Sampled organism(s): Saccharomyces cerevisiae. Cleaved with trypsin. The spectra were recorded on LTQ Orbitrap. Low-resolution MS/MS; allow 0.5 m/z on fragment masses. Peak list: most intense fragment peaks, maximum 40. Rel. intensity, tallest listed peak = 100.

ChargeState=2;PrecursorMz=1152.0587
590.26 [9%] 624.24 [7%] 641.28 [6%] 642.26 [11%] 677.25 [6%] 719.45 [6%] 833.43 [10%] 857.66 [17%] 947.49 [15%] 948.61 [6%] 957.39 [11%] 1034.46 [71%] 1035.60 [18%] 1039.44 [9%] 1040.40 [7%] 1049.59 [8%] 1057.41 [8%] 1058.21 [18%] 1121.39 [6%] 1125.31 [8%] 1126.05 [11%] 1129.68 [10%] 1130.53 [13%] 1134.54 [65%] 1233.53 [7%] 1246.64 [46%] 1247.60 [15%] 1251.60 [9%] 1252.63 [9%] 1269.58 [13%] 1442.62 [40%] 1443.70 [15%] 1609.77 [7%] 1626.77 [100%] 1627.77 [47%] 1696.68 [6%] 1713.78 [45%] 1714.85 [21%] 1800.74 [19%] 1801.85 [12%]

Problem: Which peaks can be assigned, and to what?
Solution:
590.26: y5 or b6
624.24: y11^2+
677.25: b7
719.45: y6
833.43: y7
857.66: y16^2+
947.49: y8
948.61: y8 isotope
957.39: y18^2+
1034.46: y9
1035.60: y9 isotope
1039.44: b11-H2O
1057.41: b11
1058.21: y20^2+
1130.53: y10-NH3
1246.64: y11
1247.60: y11 isotope
1251.60: b13-H2O
1269.58: b13
1442.62: y13
1443.70: y13 isotope
1609.77: y15-NH3
1626.77: y15
1627.77: y15 isotope
1713.78: y16
1714.85: y16 isotope
1800.74: y17
1801.85: y17 isotope

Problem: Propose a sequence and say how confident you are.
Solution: STSNLSSPSPVVLSNNEQESAR
P(correct): 99%

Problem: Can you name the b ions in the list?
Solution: b7, b11 and b13.

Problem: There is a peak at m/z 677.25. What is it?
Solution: It is b7 at m/z 677.25: the first 7 residues (STSNLSS), charge 1+.

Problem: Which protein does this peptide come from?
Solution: Protein SGM1 (SGM1, P47166), residues 25 to 46.

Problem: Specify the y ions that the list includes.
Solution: y6, y7, y8, y9, y11, y13, y15, y16, y17, y18 and y20.